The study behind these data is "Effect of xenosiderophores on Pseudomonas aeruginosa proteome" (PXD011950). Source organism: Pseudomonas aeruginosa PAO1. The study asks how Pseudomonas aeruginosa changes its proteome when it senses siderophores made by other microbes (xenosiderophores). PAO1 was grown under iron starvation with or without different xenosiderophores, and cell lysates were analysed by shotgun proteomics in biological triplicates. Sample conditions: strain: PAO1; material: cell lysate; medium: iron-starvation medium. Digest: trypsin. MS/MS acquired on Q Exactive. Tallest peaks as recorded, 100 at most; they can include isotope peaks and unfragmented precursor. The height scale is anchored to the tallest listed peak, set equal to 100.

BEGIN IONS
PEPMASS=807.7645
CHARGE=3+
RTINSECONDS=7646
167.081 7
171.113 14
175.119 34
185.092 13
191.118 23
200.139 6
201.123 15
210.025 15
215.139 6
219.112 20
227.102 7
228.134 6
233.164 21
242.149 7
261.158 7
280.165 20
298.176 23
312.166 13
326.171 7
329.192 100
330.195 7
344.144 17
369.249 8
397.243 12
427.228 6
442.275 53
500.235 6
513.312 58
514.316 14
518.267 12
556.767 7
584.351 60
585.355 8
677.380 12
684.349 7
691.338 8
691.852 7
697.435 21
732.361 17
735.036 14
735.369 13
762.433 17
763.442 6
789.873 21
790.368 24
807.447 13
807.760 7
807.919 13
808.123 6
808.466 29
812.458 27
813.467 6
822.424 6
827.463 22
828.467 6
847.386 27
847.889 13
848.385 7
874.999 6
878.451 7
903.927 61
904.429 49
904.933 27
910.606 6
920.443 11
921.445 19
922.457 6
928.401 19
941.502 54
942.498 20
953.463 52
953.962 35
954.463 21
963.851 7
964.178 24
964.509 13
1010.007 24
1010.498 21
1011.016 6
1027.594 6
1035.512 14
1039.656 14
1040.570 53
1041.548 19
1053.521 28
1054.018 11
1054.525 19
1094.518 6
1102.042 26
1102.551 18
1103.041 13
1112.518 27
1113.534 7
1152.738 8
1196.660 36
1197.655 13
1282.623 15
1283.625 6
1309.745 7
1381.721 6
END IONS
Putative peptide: AVANAAEEDGLALGVVEDLAALPGR [high, 90%]
Monoisotopic mass: 2420.2547 Da; Error: +7.0 ppm; Bonds covered: 16 of 24; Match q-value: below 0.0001; From protein: P-type Zn(2+) transporter (PA3690, Q9HXV0); Protein's organism: Pseudomonas aeruginosa; Measured neutral mass: 2420.272 Da; Order not shown by the fragments: A1-V2, N4-A5, A6-G10, L11-A12, P23-G24
Assignments: b(2) = 171.113 | y(1) = 175.119 | b(3) = 242.149 | y(3)-NH3 = 312.166 | y(3) = 329.192 | y(3) iso1 = 330.195 | int. VED = 344.144 | int. LGVV = 369.249 | b(5) = 427.228 | y(4) = 442.275 | y(5) = 513.312 | y(5) iso1 = 514.316 | y(6) = 584.351 | y(6) iso1 = 585.355 | y(7) = 697.435 | prec+++ = 807.760 | y(8) = 812.458 | y(8) iso1 = 813.467 | b(10) = 928.401 | y(9) = 941.502 | y(9) iso1 = 942.498 | y(10) = 1040.570 | b(12)-H2O = 1094.518 | b(12) = 1112.518 | y(12) = 1196.660 | y(12) iso1 = 1197.655 | b(14) = 1282.623 | b(14) iso1 = 1283.625 | y(13) = 1309.745